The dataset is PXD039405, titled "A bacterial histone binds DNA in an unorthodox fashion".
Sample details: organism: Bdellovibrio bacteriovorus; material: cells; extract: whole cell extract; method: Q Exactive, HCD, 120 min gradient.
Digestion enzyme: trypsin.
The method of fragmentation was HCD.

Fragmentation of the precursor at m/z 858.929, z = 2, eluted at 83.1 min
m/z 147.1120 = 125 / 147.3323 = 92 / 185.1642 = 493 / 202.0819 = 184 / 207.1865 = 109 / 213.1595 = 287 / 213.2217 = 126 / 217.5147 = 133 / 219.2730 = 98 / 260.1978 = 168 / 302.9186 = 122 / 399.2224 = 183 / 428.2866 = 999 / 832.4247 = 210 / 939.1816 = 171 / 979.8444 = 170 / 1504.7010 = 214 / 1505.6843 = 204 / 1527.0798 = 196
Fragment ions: 147.1120: y1, 260.1978: y2, 428.2866: y4, 832.4247: y7, 1504.7010: y13, 213.1595: b2, 185.1642: a2, 202.0819: int NS
Potential peptides:
  VLNSDDIQQM[Oxidation]EPALK: 90%
Formula: C72H121N19O27S; Intensity explained: 63%; Bonds covered: 5 of 14; Species: Bdellovibrio bacteriovorus; Measured neutral mass: 1715.843 Da